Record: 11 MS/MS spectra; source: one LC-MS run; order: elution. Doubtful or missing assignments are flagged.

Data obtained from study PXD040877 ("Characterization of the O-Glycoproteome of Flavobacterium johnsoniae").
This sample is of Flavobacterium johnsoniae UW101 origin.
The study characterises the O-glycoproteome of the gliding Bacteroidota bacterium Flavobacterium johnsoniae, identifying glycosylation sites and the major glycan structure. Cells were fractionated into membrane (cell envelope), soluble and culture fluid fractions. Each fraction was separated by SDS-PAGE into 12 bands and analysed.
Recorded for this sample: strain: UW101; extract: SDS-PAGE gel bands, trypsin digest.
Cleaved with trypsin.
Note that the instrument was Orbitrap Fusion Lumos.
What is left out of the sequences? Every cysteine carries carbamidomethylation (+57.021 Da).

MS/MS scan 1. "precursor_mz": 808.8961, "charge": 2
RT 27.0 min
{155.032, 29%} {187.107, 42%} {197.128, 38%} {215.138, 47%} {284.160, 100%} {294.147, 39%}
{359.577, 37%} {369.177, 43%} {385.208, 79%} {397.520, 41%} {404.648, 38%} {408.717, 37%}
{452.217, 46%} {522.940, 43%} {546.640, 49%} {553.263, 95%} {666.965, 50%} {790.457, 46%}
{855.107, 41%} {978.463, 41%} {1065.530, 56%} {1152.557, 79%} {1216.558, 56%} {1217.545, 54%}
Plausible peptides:
1) ITSVSSTM[+15.9949]QITSAM[+15.9949]K (90%)
Monoisotopic mass: 1615.7797 Da; Error: -1.3 ppm; Explained intensity: 41%; Bonds covered: 5 of 14; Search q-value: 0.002; Observed mass: 1615.778 Da
Fragment assignments:
197.128: b2-18
215.138: b2
284.160: b3-18
294.147: y2
452.217: y4
553.263: y5
1152.557: y11-64
1216.558: y11

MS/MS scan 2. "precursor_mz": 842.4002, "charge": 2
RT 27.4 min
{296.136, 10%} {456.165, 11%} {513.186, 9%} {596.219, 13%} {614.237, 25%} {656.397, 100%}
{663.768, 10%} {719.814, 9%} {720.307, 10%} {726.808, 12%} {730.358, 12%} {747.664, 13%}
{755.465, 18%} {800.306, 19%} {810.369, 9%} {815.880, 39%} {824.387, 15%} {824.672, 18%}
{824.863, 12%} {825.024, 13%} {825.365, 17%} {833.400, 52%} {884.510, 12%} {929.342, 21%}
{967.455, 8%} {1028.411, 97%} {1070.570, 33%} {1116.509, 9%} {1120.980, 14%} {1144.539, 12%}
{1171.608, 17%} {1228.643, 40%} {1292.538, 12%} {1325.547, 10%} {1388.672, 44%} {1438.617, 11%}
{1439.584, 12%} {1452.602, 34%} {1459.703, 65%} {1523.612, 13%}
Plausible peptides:
1) SHACGTGEEVPAEIVK (99%)
Monoisotopic mass: 1682.7934 Da; Error: -4.5 ppm; Explained intensity: 69%; Bonds covered: 10 of 15; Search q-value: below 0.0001; Observed mass: 1682.786 Da
Fragment assignments:
296.136: b3
456.165: b4
513.186: b5
596.219: b6-18
614.237: b6
656.397: y6
719.814: b14^2+
730.358: y14^2+
755.465: y7
800.306: b8
833.400: precursor-18^2+
884.510: y8
929.342: b9
1028.411: b10
1070.570: y10
1171.608: y11
1228.643: y12
1325.547: b13
1388.672: y13
1438.617: b14
1459.703: y14

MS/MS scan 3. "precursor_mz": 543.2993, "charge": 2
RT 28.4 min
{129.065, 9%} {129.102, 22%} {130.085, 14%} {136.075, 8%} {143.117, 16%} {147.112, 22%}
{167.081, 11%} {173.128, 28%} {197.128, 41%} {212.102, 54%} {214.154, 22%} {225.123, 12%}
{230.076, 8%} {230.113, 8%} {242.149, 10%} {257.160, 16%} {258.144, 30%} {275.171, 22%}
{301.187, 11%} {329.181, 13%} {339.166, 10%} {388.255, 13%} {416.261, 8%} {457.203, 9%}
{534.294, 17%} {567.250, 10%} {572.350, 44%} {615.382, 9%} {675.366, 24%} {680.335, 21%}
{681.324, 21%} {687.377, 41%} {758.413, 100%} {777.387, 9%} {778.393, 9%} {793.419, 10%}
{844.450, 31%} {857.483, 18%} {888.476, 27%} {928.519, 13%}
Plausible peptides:
1) QLNDNLIQK (99%)
Monoisotopic mass: 1084.5877 Da; Error: -3.3 ppm; Explained intensity: 39%; Bonds covered: 5 of 8; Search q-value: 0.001; Observed mass: 1084.584 Da
Fragment assignments:
129.102: y1-18
130.085: y1-17
147.112: y1
214.154: a2
225.123: b2-17
242.149: b2
257.160: y2-18
258.144: y2-17
275.171: y2
339.166: b3-17
388.255: y3
457.203: int(LNDN)
534.294: precursor-18^2+
567.250: b5-18
615.382: y5
680.335: b6-18
681.324: b6-17
793.419: b7-18
844.450: y7
Looks chimeric with: ASAVADGVLQR (2+), giving b3 230.113, b4 329.181, y3 416.261, y5 572.350, y6 687.377, y7 758.413, y8 857.483, y9 928.519

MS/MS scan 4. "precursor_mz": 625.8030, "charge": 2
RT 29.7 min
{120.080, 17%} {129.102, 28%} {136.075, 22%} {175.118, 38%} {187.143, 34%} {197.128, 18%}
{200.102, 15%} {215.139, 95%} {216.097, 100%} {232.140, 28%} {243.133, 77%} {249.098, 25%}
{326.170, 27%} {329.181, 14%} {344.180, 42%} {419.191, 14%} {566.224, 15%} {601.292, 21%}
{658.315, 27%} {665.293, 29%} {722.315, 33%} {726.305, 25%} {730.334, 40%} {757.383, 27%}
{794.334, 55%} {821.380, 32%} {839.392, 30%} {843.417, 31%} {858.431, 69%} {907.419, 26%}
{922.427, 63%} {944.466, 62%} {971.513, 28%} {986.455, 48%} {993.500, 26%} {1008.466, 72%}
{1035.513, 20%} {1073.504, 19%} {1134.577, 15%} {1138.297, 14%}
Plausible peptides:
1) SQITVIM[+15.9949]DDGR (99%)
Monoisotopic mass: 1249.5973 Da; Error: -4.6 ppm; Explained intensity: 34%; Bonds covered: 6 of 10; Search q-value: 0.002; Observed mass: 1249.591 Da
Fragment assignments:
175.118: y1
216.097: b2
232.140: y2
329.181: b3
658.315: y6-64
722.315: y6
757.383: y7-64
821.380: y7
858.431: y8-64
922.427: y8
971.513: y9-64
1035.513: y9

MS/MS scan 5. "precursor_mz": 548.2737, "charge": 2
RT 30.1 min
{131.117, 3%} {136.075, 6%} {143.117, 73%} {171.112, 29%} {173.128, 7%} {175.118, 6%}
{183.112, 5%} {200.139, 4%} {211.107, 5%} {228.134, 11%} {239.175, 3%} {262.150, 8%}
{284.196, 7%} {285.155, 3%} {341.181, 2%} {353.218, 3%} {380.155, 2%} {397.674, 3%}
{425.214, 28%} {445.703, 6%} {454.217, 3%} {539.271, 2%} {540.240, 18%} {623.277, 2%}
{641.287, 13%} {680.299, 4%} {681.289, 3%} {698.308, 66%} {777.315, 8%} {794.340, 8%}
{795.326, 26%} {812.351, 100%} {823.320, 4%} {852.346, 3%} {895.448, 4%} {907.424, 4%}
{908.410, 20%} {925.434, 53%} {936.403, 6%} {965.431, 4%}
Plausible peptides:
1) GILNGTDYSR (99%)
Monoisotopic mass: 1094.5356 Da; Error: -2.5 ppm; Explained intensity: 88%; Bonds covered: 8 of 9; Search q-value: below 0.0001; Observed mass: 1094.533 Da
Fragment assignments:
136.075: imm. Y
143.117: a2
171.112: b2
175.118: y1
200.139: int(LN-28)
228.134: int(LN)
262.150: y2
284.196: b3
285.155: int(LNG)
397.674: y7-18^2+
425.214: y3
454.217: y8-18^2+
539.271: precursor-18^2+
540.240: y4
623.277: y5-18
641.287: y5
680.299: y6-18
681.289: y6-17
698.308: y6
794.340: y7-18
795.326: y7-17
812.351: y7
907.424: y8-18
908.410: y8-17
925.434: y8

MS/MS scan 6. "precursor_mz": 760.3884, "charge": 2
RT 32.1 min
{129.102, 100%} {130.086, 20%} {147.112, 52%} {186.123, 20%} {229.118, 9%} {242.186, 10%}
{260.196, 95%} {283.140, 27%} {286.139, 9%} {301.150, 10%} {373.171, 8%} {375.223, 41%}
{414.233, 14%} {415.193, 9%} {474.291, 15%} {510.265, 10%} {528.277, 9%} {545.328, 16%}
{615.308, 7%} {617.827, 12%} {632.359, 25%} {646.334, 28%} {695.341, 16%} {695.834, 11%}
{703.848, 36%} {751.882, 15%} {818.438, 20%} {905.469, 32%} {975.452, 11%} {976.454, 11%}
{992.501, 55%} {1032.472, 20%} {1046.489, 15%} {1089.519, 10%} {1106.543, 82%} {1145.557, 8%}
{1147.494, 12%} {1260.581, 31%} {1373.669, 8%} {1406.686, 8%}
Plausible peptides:
1) LDGKNSSWSAVDLK (99%)
Monoisotopic mass: 1518.7678 Da; Error: -3.7 ppm; Explained intensity: 93%; Bonds covered: 13 of 13; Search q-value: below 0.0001; Observed mass: 1518.762 Da
Fragment assignments:
129.102: y1-18
130.086: y1-17
147.112: y1
186.123: int(GK)
229.118: b2
242.186: y2-18
260.196: y2
286.139: b3
301.150: int(DGK)
373.171: int(SAVD)
375.223: y3
414.233: b4
415.193: int(DGKN)
474.291: y4
510.265: b5-18
528.277: b5
545.328: y5
615.308: b6
617.827: y11^2+
632.359: y6
646.334: y12^2+
695.341: y13-17^2+
703.848: y13^2+
751.882: precursor-17^2+
818.438: y7
905.469: y8
975.452: b9
976.454: b9 isotope
992.501: y9
1046.489: b10
1089.519: y10-17
1106.543: y10
1145.557: b11
1260.581: b12
1373.669: b13
1406.686: y13

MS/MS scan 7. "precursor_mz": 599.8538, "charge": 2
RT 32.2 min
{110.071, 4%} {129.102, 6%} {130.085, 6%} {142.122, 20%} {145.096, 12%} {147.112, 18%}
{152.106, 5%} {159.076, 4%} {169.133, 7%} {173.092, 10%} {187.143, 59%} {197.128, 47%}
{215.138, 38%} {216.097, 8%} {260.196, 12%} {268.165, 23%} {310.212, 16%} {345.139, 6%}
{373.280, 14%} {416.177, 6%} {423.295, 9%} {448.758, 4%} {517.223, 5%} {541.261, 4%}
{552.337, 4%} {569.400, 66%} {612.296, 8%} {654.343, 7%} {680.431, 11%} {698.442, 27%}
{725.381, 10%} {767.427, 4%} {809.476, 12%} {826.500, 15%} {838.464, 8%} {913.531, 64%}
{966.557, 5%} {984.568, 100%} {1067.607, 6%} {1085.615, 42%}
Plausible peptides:
1) ITASQEPVLIK (99%)
Monoisotopic mass: 1197.6969 Da; Error: -3.2 ppm; Explained intensity: 89%; Bonds covered: 9 of 10; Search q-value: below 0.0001; Observed mass: 1197.693 Da
Fragment assignments:
129.102: y1-18
130.085: y1-17
145.096: int(TA-28)
147.112: y1
159.076: int(AS)
173.092: int(TA)
187.143: a2
197.128: b2-18
215.138: b2
216.097: int(SQ)
260.196: y2
268.165: b3-18
310.212: int(PVL)
345.139: int(SQE)
373.280: y3
416.177: int(ASQE)
423.295: int(PVLI)
448.758: y8-17^2+
569.400: y5
612.296: b6-18
680.431: y6-18
698.442: y6
809.476: y7-17
826.500: y7
913.531: y8
966.557: y9-18
984.568: y9
1067.607: y10-18
1085.615: y10

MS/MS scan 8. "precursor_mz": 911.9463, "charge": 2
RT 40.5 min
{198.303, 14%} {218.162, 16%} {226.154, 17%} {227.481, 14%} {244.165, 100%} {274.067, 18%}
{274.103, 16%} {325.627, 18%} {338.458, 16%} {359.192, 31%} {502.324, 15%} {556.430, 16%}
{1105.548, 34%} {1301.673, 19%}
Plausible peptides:
1) LSGEALM[+15.9949]GDLQYGIDPK (60%)
Observed mass: 1821.878 Da
Fragment assignments:
226.154: y2-18
244.165: y2
274.103: int(SGE)
359.192: y3
1105.548: y10
1301.673: y12-64

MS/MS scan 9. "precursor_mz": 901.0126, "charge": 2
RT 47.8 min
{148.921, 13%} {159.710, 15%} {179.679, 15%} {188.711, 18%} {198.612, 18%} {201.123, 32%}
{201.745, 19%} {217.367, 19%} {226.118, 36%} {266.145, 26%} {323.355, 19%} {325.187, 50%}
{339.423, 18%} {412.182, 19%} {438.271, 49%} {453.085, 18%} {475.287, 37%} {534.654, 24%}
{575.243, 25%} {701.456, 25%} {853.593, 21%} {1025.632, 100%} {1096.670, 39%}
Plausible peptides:
1) ISLNNYAPQVLITNLK (90%)
Monoisotopic mass: 1800.0145 Da; Error: -2.2 ppm; Explained intensity: 51%; Bonds covered: 5 of 15; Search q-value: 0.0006; Observed mass: 1800.011 Da
Fragment assignments:
201.123: b2
325.187: int(PQV)
438.271: int(PQVL)
475.287: y4
701.456: y6
1025.632: y9
1096.670: y10

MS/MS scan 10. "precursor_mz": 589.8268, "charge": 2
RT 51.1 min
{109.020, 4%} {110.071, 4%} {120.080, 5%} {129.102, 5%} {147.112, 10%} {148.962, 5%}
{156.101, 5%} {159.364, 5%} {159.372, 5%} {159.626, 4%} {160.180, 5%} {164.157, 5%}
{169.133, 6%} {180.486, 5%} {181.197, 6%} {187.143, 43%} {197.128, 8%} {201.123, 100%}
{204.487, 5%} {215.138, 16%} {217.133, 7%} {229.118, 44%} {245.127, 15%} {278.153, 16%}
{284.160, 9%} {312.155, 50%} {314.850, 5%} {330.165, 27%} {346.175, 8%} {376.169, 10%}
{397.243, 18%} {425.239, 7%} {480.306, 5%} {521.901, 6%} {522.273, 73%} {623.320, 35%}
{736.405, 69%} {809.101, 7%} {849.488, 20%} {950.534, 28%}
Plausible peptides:
1) DLTIITPFMK (99%)
Monoisotopic mass: 1177.6417 Da; Error: -2.2 ppm; Explained intensity: 84%; Bonds covered: 7 of 9; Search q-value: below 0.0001; Observed mass: 1177.639 Da
Fragment assignments:
120.080: imm. F
129.102: y1-18
147.112: y1
187.143: int(LT-28)
197.128: int(LT-18)
201.123: a2
215.138: int(LT)
217.133: int(PF-28)
229.118: b2
245.127: int(PF)
278.153: y2
312.155: b3-18
330.165: b3
346.175: int(TPF)
376.169: int(PFM)
425.239: b4-18
522.273: y4
623.320: y5
736.405: y6
849.488: y7
950.534: y8

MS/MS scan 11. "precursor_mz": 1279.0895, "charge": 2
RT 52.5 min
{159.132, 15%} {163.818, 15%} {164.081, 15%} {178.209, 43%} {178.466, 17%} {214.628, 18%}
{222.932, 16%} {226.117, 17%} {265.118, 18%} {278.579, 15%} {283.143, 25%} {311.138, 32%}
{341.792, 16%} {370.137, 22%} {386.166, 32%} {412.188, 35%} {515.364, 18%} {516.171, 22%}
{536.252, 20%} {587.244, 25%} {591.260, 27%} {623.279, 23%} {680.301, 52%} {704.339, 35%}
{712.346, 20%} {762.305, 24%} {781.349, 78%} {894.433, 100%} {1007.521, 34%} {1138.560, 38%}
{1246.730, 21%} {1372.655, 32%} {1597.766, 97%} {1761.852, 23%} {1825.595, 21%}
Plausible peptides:
1) VGNDTYFYPQSFMILTGSNMSGK (90%)
Monoisotopic mass: 2556.1665 Da; Error: -0.8 ppm; Explained intensity: 65%; Bonds covered: 10 of 22; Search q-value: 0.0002; Observed mass: 2556.164 Da
Fragment assignments:
226.117: int(PQ)
265.118: int(TY)
283.143: int(YF-28)
311.138: int(YF)
386.166: b4
412.188: int(TYF)
536.252: y5
591.260: int(PQSFM)
623.279: y6
680.301: y7
704.339: int(PQSFMI)
781.349: y8
894.433: y9
1007.521: y10
1138.560: y11
1372.655: y13
1597.766: y15